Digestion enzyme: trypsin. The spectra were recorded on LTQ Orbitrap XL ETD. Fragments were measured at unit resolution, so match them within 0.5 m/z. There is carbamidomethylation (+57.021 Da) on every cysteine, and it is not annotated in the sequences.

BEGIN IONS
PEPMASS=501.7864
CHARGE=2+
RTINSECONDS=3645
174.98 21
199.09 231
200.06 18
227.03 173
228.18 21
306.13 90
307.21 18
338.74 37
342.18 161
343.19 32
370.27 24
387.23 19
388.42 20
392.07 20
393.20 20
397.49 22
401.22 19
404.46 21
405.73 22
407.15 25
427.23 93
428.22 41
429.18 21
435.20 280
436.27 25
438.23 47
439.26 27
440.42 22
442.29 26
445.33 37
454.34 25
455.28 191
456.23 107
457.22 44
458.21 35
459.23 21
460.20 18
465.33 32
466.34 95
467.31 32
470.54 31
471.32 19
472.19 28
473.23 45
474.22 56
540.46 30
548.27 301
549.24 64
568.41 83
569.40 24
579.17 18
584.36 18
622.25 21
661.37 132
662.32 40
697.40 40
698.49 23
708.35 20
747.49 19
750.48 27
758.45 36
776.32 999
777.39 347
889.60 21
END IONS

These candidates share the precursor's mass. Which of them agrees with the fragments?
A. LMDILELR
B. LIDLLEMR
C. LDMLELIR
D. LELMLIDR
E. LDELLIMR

B, sequence LIDLLEMR.

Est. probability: 99%
Matched peaks: 306.13 (y2), 435.20 (y3), 548.27 (y4), 661.37 (y5), 776.32 (y6), 889.60 (y7), 227.03 (b2), 342.18 (b3), 455.28 (b4), 568.41 (b5), 697.40 (b6), 758.45 (y6-H2O), 199.09 (a2), 427.23 (a4), 436.27 (y3 isotope), 549.24 (y4 isotope), 569.40 (b5 isotope), 662.32 (y5 isotope), 698.49 (b6 isotope), 777.39 (y6 isotope)